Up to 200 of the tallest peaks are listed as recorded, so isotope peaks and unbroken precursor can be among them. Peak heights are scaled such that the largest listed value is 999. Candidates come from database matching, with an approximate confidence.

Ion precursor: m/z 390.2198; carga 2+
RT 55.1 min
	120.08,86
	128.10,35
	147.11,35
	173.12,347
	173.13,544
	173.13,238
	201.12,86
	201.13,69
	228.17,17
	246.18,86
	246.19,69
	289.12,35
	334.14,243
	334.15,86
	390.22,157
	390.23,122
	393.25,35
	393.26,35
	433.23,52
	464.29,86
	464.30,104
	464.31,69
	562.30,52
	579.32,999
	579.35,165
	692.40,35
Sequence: SIDAFVK (secure)
Molecular formula: C36H58N8O11; Calculated mass: 778.4225 Da; Error: +3.3 ppm; Explained intensity: 59%; Protein match: Cyanobacterial aminoacyl-tRNA synthetase CAAD domain-containing protein (CHLRE_10g433950v5, A8IAW5); Residues the ladder does not order: none
Peak assignments:
* 147.11 = y(1)
* 246.18 = y(2)
* 393.25 = y(3)
* 464.29 = y(4)
* 579.32 = y(5)
* 692.40 = y(6)
* 201.12 = b(2)
* 173.13 = a(2)
* 390.22 = p^2
* 334.14 = int. DAF

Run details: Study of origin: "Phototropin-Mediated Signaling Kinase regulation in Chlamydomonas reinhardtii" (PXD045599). Organism of origin: Chlamydomonas reinhardtii. Phosphoproteomics of Chlamydomonas reinhardtii wild type and phototropin mutant cells to find kinases in the phototropin signaling pathway. Cells were dark acclimated and then exposed to blue light. Proteins were cut into peptides with trypsin. The measurements were made on TripleTOF 5600.